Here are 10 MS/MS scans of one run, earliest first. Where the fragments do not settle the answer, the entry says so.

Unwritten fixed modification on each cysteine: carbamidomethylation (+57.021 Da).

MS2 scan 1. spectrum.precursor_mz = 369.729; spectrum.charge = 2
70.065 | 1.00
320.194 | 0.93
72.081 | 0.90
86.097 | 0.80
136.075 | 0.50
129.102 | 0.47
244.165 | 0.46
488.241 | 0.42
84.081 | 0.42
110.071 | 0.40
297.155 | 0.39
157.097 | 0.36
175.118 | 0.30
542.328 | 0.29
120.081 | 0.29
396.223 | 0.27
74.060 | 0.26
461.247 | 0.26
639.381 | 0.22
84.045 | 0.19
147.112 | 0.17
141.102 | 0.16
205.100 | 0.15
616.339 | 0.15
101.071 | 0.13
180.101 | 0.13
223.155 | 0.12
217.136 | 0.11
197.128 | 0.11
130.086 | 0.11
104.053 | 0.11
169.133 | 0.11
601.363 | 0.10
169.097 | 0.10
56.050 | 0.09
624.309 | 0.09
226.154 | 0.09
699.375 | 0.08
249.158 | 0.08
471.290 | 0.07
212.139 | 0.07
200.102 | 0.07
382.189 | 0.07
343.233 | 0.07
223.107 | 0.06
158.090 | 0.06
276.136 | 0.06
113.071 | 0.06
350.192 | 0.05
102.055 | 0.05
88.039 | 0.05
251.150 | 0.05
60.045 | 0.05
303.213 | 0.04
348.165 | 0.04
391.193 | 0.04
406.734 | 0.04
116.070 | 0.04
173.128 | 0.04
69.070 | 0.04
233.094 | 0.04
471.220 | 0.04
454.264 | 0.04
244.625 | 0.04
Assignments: 70.065 -> immonium P, 72.081 -> immonium V, 84.045 -> immonium Q-NH3, 84.081 -> immonium K-NH3, 101.071 -> immonium Q, 129.102 -> y1-H2O, 130.086 -> y1-NH3, 147.112 -> y1, 169.133 -> a2, 197.128 -> b2, 226.154 -> y2-H2O, 244.165 -> y2, 297.155 -> PAQ internal, 320.194 -> y6++, 343.233 -> y3, 396.223 -> b4, 454.264 -> y4-NH3, 471.290 -> y4, 542.328 -> y5, 639.381 -> y6
Matches:
  VPAQVPK [0.95]

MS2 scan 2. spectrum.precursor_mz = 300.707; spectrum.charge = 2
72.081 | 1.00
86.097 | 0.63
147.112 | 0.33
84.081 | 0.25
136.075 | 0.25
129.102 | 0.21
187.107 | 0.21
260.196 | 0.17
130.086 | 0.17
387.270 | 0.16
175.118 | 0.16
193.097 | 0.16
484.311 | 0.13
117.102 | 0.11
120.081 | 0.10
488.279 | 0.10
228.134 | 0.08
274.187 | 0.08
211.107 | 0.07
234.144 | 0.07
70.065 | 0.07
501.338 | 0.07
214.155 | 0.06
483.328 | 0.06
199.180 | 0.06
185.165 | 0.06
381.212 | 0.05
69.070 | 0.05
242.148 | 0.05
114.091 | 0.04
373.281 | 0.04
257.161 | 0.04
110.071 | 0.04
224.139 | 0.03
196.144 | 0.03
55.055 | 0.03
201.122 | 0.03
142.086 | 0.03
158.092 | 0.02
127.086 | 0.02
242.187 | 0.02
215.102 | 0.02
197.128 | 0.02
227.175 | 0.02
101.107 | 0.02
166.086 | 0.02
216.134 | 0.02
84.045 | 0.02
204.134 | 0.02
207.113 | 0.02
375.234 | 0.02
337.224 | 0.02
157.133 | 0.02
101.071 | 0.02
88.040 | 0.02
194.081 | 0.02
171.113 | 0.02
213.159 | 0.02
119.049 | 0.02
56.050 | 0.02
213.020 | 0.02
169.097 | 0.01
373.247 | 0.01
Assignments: none made
Matches: no reliable match

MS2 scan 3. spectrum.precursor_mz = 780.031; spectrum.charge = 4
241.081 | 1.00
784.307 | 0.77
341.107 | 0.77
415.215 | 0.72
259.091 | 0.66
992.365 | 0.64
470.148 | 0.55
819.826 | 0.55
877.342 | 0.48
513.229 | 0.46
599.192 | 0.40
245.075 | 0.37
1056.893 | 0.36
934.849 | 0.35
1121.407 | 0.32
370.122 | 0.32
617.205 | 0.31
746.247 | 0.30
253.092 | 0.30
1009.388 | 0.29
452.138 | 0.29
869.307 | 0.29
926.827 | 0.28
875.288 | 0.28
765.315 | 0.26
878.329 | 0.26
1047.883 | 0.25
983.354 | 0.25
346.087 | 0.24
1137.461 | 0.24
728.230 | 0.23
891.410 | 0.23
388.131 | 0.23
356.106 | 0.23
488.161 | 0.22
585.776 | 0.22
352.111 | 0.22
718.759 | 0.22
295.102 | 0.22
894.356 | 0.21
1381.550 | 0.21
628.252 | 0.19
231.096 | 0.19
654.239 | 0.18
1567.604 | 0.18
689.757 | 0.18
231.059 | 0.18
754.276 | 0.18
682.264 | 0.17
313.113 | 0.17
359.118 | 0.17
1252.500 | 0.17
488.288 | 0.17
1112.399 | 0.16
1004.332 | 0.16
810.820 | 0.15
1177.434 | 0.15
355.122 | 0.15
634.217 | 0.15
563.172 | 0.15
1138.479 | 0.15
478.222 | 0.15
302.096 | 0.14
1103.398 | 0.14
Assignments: none made
Matches: no confident match

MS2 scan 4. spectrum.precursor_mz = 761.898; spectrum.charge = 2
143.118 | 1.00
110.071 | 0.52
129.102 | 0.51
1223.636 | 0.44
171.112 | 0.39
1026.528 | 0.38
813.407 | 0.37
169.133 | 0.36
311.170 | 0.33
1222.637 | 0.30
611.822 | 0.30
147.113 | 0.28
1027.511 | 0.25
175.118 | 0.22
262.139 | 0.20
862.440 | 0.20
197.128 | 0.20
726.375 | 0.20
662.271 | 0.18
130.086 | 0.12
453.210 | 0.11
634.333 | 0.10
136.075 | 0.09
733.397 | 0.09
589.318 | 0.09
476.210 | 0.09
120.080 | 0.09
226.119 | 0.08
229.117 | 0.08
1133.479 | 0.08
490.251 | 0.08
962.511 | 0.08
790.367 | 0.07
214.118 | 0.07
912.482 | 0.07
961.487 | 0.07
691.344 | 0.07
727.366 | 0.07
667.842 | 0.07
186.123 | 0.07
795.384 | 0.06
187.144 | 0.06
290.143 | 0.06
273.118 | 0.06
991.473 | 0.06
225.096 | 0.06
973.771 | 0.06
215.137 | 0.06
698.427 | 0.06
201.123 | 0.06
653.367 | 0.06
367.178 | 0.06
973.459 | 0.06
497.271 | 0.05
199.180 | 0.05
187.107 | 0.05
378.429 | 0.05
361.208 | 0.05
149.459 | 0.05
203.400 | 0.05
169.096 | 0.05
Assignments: none made
Matches: unknown

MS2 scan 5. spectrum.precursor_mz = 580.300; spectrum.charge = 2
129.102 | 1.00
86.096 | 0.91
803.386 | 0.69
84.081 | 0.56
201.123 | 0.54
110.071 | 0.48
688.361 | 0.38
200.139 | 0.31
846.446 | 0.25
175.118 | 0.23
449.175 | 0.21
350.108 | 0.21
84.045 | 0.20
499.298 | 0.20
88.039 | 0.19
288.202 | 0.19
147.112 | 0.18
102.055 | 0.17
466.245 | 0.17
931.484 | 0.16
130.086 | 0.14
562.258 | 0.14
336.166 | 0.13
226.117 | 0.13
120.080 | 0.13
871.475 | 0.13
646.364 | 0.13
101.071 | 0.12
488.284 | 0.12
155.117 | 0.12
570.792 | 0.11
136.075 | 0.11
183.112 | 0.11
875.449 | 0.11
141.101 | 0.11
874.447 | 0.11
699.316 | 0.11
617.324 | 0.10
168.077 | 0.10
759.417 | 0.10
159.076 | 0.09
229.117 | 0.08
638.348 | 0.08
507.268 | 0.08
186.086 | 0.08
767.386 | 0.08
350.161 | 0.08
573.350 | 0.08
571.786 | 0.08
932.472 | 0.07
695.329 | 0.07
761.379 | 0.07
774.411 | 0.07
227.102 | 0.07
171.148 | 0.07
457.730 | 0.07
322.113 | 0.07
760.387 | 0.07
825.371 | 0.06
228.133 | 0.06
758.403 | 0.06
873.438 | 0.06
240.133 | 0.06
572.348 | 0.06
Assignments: 84.045 -> immonium E-H2O, 84.081 -> immonium K-NH3, 86.096 -> immonium L/I, 88.039 -> a1, 102.055 -> immonium E, 175.118 -> y1, 201.123 -> a2, 229.117 -> b2, 288.202 -> y2, 457.730 -> y8-NH3++, 466.245 -> y8++, 488.284 -> y4, 571.786 -> precursor-NH3++, 617.324 -> y5, 688.361 -> y6, 803.386 -> y7, 931.484 -> y8
Matches:
  DLKDAEAELR [0.98]

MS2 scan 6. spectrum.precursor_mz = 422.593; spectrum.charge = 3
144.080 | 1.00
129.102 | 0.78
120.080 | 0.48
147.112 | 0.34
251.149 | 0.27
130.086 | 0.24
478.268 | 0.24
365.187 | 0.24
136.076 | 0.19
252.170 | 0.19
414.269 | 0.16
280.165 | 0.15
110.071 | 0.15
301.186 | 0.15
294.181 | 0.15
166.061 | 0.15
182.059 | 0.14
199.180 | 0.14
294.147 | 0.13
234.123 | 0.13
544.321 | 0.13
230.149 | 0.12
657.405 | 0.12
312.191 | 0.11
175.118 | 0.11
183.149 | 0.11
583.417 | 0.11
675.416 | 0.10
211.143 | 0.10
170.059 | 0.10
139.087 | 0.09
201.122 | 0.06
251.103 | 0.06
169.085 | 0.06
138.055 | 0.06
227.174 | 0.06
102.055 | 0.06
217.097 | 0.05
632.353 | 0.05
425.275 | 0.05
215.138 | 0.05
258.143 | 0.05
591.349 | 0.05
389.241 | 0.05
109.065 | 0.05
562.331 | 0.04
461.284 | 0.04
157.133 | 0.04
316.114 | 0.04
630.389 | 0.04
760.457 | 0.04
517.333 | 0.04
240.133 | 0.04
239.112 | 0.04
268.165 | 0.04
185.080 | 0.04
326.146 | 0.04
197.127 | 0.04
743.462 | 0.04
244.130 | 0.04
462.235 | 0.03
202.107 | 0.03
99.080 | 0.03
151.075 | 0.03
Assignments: 110.071 -> immonium H, 129.102 -> y1-H2O, 130.086 -> y1-NH3, 147.112 -> y1, 230.149 -> y2-CH4SO, 251.149 -> b2, 294.147 -> y2, 294.181 -> PLT-H2O internal, 301.186 -> y3-CH4SO, 312.191 -> PLT internal, 365.187 -> y3, 414.269 -> y4-CH4SO, 425.275 -> PLTL internal, 461.284 -> b4, 478.268 -> y4, 544.321 -> b5-H2O, 562.331 -> b5, 591.349 -> y5, 657.405 -> b6-H2O, 675.416 -> b6
Matches:
  IHPLTLLIAM(+15.99)K [0.99]

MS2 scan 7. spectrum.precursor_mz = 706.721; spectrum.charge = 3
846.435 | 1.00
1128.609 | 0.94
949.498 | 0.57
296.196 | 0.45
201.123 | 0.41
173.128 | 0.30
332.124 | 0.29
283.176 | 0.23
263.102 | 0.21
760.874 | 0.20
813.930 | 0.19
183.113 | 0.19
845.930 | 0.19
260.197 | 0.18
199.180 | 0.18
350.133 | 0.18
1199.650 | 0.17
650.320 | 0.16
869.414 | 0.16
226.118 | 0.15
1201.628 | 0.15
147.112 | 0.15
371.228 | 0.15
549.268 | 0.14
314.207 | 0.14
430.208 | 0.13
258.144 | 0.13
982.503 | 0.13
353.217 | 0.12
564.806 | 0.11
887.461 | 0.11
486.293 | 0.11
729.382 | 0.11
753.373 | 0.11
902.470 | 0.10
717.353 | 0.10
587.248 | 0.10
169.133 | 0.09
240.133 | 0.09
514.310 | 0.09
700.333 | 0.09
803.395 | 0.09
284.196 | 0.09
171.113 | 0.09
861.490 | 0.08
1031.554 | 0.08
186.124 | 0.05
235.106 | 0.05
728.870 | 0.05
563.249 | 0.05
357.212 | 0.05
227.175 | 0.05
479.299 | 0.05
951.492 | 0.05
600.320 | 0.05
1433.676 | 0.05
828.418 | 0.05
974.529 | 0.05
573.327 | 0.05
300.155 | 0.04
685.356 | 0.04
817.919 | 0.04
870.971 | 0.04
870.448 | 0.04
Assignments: none made
Matches: unidentified

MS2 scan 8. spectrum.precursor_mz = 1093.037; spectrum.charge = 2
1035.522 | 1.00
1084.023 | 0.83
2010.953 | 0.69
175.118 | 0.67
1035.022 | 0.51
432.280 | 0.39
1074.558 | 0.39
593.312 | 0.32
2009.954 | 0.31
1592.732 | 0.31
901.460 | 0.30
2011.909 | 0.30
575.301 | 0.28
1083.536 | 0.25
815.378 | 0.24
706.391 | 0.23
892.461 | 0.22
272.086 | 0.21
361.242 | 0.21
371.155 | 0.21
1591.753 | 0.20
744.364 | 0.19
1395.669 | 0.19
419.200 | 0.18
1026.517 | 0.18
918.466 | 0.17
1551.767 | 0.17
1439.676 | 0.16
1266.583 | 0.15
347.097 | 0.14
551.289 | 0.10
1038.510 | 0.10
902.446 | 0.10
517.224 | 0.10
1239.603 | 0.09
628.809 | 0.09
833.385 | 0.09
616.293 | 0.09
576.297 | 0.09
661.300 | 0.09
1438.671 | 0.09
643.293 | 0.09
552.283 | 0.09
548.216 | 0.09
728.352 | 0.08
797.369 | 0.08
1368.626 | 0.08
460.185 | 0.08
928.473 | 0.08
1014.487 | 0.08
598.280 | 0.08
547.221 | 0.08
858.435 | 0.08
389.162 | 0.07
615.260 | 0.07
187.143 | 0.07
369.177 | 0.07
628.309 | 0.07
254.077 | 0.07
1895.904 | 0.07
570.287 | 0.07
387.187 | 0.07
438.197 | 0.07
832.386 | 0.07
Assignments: none made
Matches: no reliable match

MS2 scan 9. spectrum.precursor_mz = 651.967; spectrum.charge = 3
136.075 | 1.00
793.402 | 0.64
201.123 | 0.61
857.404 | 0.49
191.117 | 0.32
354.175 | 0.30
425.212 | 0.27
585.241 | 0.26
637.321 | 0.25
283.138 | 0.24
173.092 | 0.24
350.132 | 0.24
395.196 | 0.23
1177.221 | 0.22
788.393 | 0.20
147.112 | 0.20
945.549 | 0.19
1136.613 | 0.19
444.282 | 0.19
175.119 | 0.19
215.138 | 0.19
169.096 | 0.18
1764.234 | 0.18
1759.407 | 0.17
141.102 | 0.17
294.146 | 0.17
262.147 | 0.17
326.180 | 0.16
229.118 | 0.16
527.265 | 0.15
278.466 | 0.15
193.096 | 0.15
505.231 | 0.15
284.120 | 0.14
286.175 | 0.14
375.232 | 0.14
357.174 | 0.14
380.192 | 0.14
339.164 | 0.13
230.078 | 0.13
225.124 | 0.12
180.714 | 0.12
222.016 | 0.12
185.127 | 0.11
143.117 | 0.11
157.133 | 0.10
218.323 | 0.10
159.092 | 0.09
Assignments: none made
Matches: none found

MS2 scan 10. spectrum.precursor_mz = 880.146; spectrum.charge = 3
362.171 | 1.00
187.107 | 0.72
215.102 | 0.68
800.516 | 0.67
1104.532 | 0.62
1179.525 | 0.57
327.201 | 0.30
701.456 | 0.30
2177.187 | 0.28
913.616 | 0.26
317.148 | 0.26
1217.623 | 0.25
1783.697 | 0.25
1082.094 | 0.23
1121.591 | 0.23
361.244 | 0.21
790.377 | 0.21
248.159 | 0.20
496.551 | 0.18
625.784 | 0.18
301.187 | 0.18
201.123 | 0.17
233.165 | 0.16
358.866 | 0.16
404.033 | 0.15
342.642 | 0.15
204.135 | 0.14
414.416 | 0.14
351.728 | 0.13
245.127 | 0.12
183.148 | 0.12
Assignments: none made
Matches: no confident match

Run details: Source species: Mytilus edulis. Conditions of this sample: material: digestive gland mitochondria; extract: phosphoprotein enrichment; treatment: normoxic control. Digest: trypsin. Run on Q Exactive.